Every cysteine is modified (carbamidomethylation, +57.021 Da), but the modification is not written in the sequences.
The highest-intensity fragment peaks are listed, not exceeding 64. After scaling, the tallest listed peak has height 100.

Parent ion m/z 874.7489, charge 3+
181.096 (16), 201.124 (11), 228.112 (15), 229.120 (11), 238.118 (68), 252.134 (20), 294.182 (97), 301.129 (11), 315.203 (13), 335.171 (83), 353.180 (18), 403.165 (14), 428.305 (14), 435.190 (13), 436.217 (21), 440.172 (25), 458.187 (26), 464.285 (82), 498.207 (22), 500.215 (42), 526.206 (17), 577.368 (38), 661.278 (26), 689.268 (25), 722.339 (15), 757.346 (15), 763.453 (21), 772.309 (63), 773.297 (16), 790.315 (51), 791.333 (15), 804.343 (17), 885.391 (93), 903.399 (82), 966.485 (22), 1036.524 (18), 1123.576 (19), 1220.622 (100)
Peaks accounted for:
* 201.124 = a2
* 229.120 = b2
* 252.134 = internal-PPG
* 294.182 = y2
* 301.129 = internal-HY
* 353.180 = internal-PPGT
* 403.165 = internal-PGTM[Oxidation]
* 458.187 = internal-PSASD
* 464.285 = y4
* 500.215 = internal-PPGTM[Oxidation]
* 526.206 = b4
* 577.368 = y5
* 661.278 = a5
* 689.268 = b5
* 763.453 = y6
* 772.309 = b6-H2O
* 790.315 = b6
* 885.391 = b7-H2O
* 903.399 = b7
* 1123.576 = y10
* 1220.622 = y11
Top candidate: VECHYTLPPGTM[Oxidation]PSASDWIGIFK [confident, 99%]
Mods: oxidation on M12
Elemental formula: C119H176N28O35S2
Calculated monoisotopic mass: 2621.2294 Da
Intensity explained: 68%
Bonds covered: 11 of 22
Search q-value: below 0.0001
Source protein: Calcium-binding and coiled-coil domain-containing protein 1 (CALCOCO1, Q9P1Z2)
Location: 30-52
Measured neutral mass: 2621.225 Da

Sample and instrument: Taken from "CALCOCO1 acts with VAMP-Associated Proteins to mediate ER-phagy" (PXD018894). Organism(s): Homo sapiens. Conditions of this sample: strain: Flp-In T-REx HEK293; material: cell lysate; genotype: stable expression of EGFP-CALCOCO1; treatment: bait: EGFP-CALCOCO1; extract: GFP immunoprecipitate. The protease here was trypsin. The mass spectrometer used was Q Exactive, with HCD as the fragmentation method.